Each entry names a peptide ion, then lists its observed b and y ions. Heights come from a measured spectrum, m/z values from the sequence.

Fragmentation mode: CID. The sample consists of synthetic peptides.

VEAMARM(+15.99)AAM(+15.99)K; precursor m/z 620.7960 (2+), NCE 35
-----
m/z: 229.118; abundance: 15.7; ion: b2
m/z: 292.133; abundance: 0.1; ion: y5 2+
m/z: 294.148; abundance: 12.1; ion: y2
m/z: 300.155; abundance: 13.7; ion: b3
m/z: 329.671; abundance: 0.1; ion: b6 2+
m/z: 365.185; abundance: 6.1; ion: y3
m/z: 370.183; abundance: 0.6; ion: y6 2+
m/z: 403.188; abundance: 3.6; ion: b7 2+
m/z: 405.702; abundance: 1.0; ion: y7 2+
m/z: 431.196; abundance: 3.0; ion: b4
m/z: 436.222; abundance: 4.0; ion: y4
m/z: 438.707; abundance: 2.2; ion: b8 2+
m/z: 471.222; abundance: 6.9; ion: y8 2+
m/z: 474.225; abundance: 3.3; ion: b9 2+
m/z: 502.233; abundance: 2.4; ion: b5
m/z: 506.740; abundance: 100.0; ion: y9 2+
m/z: 547.743; abundance: 6.7; ion: b10 2+
m/z: 571.262; abundance: 15.3; ion: y10 2+
m/z: 583.258; abundance: 5.1; ion: y5
m/z: 658.334; abundance: 8.8; ion: b6
m/z: 739.359; abundance: 6.9; ion: y6
m/z: 805.370; abundance: 4.7; ion: b7
m/z: 810.396; abundance: 12.4; ion: y7
m/z: 876.407; abundance: 14.3; ion: b8
m/z: 941.437; abundance: 5.5; ion: y8
m/z: 947.444; abundance: 40.8; ion: b9
m/z: 1012.474; abundance: 11.9; ion: y9
m/z: 1094.479; abundance: 20.8; ion: b10
m/z: 1141.516; abundance: 0.5; ion: y10
-----

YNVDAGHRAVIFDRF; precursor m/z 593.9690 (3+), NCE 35
-----
m/z: 166.086; abundance: 0.1; ion: y1
m/z: 219.111; abundance: 0.1; ion: y3 2+
m/z: 278.114; abundance: 22.3; ion: b2
m/z: 292.645; abundance: 0.1; ion: y4 2+
m/z: 322.187; abundance: 5.0; ion: y2
m/z: 349.187; abundance: 0.9; ion: y5 2+
m/z: 377.182; abundance: 3.7; ion: b3
m/z: 379.167; abundance: 0.2; ion: b7 2+
m/z: 434.240; abundance: 0.4; ion: y7 2+
m/z: 437.214; abundance: 1.4; ion: y3
m/z: 457.217; abundance: 4.7; ion: b8 2+
m/z: 492.736; abundance: 9.8; ion: b9 2+
m/z: 512.290; abundance: 6.2; ion: y8 2+
m/z: 542.270; abundance: 19.5; ion: b10 2+
m/z: 563.246; abundance: 3.6; ion: b5
m/z: 580.820; abundance: 5.5; ion: y9 2+
m/z: 584.283; abundance: 7.4; ion: y4
m/z: 598.812; abundance: 0.6; ion: b11 2+
m/z: 609.331; abundance: 12.3; ion: y10 2+
m/z: 620.267; abundance: 1.2; ion: b6
m/z: 644.849; abundance: 32.0; ion: y11 2+
m/z: 672.346; abundance: 0.9; ion: b12 2+
m/z: 697.367; abundance: 13.5; ion: y5
m/z: 702.363; abundance: 83.9; ion: y12 2+
m/z: 729.860; abundance: 5.5; ion: b13 2+
m/z: 751.897; abundance: 100.0; ion: y13 2+
m/z: 757.326; abundance: 2.3; ion: b7
m/z: 796.435; abundance: 4.1; ion: y6
m/z: 807.910; abundance: 2.2; ion: b14 2+
m/z: 808.918; abundance: 29.2; ion: y14 2+
m/z: 867.472; abundance: 3.0; ion: y7
m/z: 913.427; abundance: 0.1; ion: b8
m/z: 984.465; abundance: 0.2; ion: b9
m/z: 1023.573; abundance: 0.2; ion: y8
m/z: 1083.533; abundance: 0.7; ion: b10
m/z: 1160.632; abundance: 0.1; ion: y9
m/z: 1196.617; abundance: 0.1; ion: b11
m/z: 1217.654; abundance: 0.1; ion: y10
-----

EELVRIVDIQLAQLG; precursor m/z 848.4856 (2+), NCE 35
-----
m/z: 259.092; abundance: 0.2; ion: b2
m/z: 317.182; abundance: 3.5; ion: y3
m/z: 372.177; abundance: 0.5; ion: b3
m/z: 388.219; abundance: 2.8; ion: y4
m/z: 471.245; abundance: 0.9; ion: b4
m/z: 477.766; abundance: 0.1; ion: b8 2+
m/z: 501.303; abundance: 5.7; ion: y5
m/z: 534.308; abundance: 0.5; ion: b9 2+
m/z: 598.338; abundance: 3.1; ion: b10 2+
m/z: 613.367; abundance: 1.0; ion: y11 2+
m/z: 627.346; abundance: 3.2; ion: b5
m/z: 629.362; abundance: 31.7; ion: y6
m/z: 654.880; abundance: 9.0; ion: b11 2+
m/z: 690.398; abundance: 14.7; ion: b12 2+
m/z: 719.443; abundance: 1.5; ion: y13 2+
m/z: 740.430; abundance: 7.6; ion: b6
m/z: 742.446; abundance: 5.0; ion: y7
m/z: 754.428; abundance: 60.8; ion: b13 2+
m/z: 810.970; abundance: 100.0; ion: b14 2+
m/z: 839.499; abundance: 11.5; ion: b7
m/z: 857.473; abundance: 0.4; ion: y8
m/z: 954.525; abundance: 7.7; ion: b8
m/z: 956.541; abundance: 2.6; ion: y9
m/z: 1067.609; abundance: 55.3; ion: b9
m/z: 1069.625; abundance: 11.2; ion: y10
m/z: 1195.668; abundance: 17.5; ion: b10
m/z: 1225.726; abundance: 1.6; ion: y11
m/z: 1308.752; abundance: 10.6; ion: b11
m/z: 1324.795; abundance: 0.6; ion: y12
m/z: 1379.789; abundance: 13.6; ion: b12
m/z: 1437.879; abundance: 0.2; ion: y13
m/z: 1507.848; abundance: 0.9; ion: b13
-----

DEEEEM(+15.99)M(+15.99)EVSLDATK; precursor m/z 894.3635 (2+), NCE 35
-----
m/z: 319.198; abundance: 6.2; ion: y3
m/z: 367.208; abundance: 0.3; ion: y7 2+
m/z: 374.119; abundance: 4.2; ion: b3
m/z: 434.225; abundance: 25.0; ion: y4
m/z: 503.162; abundance: 5.6; ion: b4
m/z: 505.247; abundance: 0.3; ion: y9 2+
m/z: 547.309; abundance: 12.9; ion: y5
m/z: 578.765; abundance: 1.8; ion: y10 2+
m/z: 632.205; abundance: 6.1; ion: b5
m/z: 634.341; abundance: 100.0; ion: y6
m/z: 643.286; abundance: 3.2; ion: y11 2+
m/z: 707.807; abundance: 6.9; ion: y12 2+
m/z: 733.409; abundance: 17.3; ion: y7
m/z: 772.329; abundance: 27.5; ion: y13 2+
m/z: 779.240; abundance: 9.2; ion: b6
m/z: 836.850; abundance: 2.1; ion: y14 2+
m/z: 862.452; abundance: 45.0; ion: y8
m/z: 926.275; abundance: 5.1; ion: b7
m/z: 1009.487; abundance: 16.2; ion: y9
m/z: 1055.318; abundance: 11.0; ion: b8
m/z: 1154.386; abundance: 53.2; ion: b9
m/z: 1156.522; abundance: 23.2; ion: y10
m/z: 1241.418; abundance: 6.5; ion: b10
m/z: 1285.565; abundance: 22.1; ion: y11
m/z: 1354.502; abundance: 14.5; ion: b11
m/z: 1414.608; abundance: 9.7; ion: y12
m/z: 1469.529; abundance: 8.1; ion: b12
m/z: 1540.567; abundance: 7.2; ion: b13
m/z: 1543.650; abundance: 1.2; ion: y13
m/z: 1641.614; abundance: 5.1; ion: b14
-----

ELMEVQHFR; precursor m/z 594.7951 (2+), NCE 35
-----
m/z: 175.119; abundance: 3.7; ion: y1
m/z: 243.134; abundance: 16.9; ion: b2
m/z: 294.156; abundance: 0.6; ion: y4 2+
m/z: 322.187; abundance: 33.4; ion: y2
m/z: 343.690; abundance: 6.1; ion: y5 2+
m/z: 374.174; abundance: 6.7; ion: b3
m/z: 408.212; abundance: 9.6; ion: y6 2+
m/z: 434.205; abundance: 0.3; ion: b7 2+
m/z: 459.246; abundance: 48.6; ion: y3
m/z: 473.732; abundance: 100.0; ion: y7 2+
m/z: 503.217; abundance: 11.9; ion: b4
m/z: 530.274; abundance: 23.3; ion: y8 2+
m/z: 587.305; abundance: 84.9; ion: y4
m/z: 602.285; abundance: 3.7; ion: b5
m/z: 686.373; abundance: 49.1; ion: y5
m/z: 730.344; abundance: 5.6; ion: b6
m/z: 815.416; abundance: 44.8; ion: y6
m/z: 867.403; abundance: 20.8; ion: b7
m/z: 946.456; abundance: 37.1; ion: y7
m/z: 1014.471; abundance: 10.2; ion: b8
m/z: 1059.540; abundance: 0.6; ion: y8
-----

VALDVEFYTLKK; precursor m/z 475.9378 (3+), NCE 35
-----
m/z: 147.113; abundance: 0.1; ion: y1
m/z: 171.113; abundance: 6.3; ion: b2
m/z: 194.650; abundance: 0.1; ion: y3 2+
m/z: 245.173; abundance: 0.1; ion: y4 2+
m/z: 275.208; abundance: 0.1; ion: y2
m/z: 284.197; abundance: 0.6; ion: b3
m/z: 326.705; abundance: 0.2; ion: y5 2+
m/z: 388.292; abundance: 0.2; ion: y3
m/z: 399.224; abundance: 0.9; ion: b4
m/z: 400.239; abundance: 1.9; ion: y6 2+
m/z: 464.761; abundance: 2.3; ion: y7 2+
m/z: 489.340; abundance: 0.6; ion: y4
m/z: 498.292; abundance: 2.2; ion: b5
m/z: 514.295; abundance: 2.6; ion: y8 2+
m/z: 571.808; abundance: 5.1; ion: y9 2+
m/z: 628.350; abundance: 100.0; ion: y10 2+
m/z: 640.350; abundance: 0.1; ion: b11 2+
m/z: 652.403; abundance: 0.3; ion: y5
m/z: 663.869; abundance: 39.1; ion: y11 2+
m/z: 774.403; abundance: 0.4; ion: b7
m/z: 799.471; abundance: 0.6; ion: y6
m/z: 928.514; abundance: 0.1; ion: y7
m/z: 937.467; abundance: 0.1; ion: b8
m/z: 1027.582; abundance: 0.1; ion: y8
m/z: 1038.514; abundance: 0.1; ion: b9
m/z: 1142.609; abundance: 0.1; ion: y9
m/z: 1151.598; abundance: 0.1; ion: b10
-----

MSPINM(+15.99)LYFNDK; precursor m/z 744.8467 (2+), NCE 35
-----
m/z: 219.080; abundance: 0.1; ion: b2
m/z: 262.140; abundance: 1.8; ion: y2
m/z: 316.133; abundance: 0.9; ion: b3
m/z: 376.183; abundance: 4.5; ion: y3
m/z: 400.203; abundance: 0.8; ion: y6 2+
m/z: 429.217; abundance: 2.2; ion: b4
m/z: 523.251; abundance: 10.5; ion: y4
m/z: 543.260; abundance: 1.4; ion: b5
m/z: 587.284; abundance: 2.0; ion: y9 2+
m/z: 635.810; abundance: 100.0; ion: y10 2+
m/z: 679.326; abundance: 6.5; ion: y11 2+
m/z: 686.314; abundance: 10.9; ion: y5
m/z: 690.295; abundance: 7.0; ion: b6
m/z: 799.398; abundance: 6.1; ion: y6
m/z: 803.379; abundance: 4.9; ion: b7
m/z: 946.434; abundance: 2.0; ion: y7
m/z: 966.442; abundance: 5.1; ion: b8
m/z: 1060.477; abundance: 7.0; ion: y8
m/z: 1113.511; abundance: 2.7; ion: b9
m/z: 1173.561; abundance: 1.1; ion: y9
m/z: 1227.554; abundance: 1.8; ion: b10
m/z: 1270.614; abundance: 5.0; ion: y10
m/z: 1342.581; abundance: 3.4; ion: b11
m/z: 1357.646; abundance: 0.7; ion: y11
-----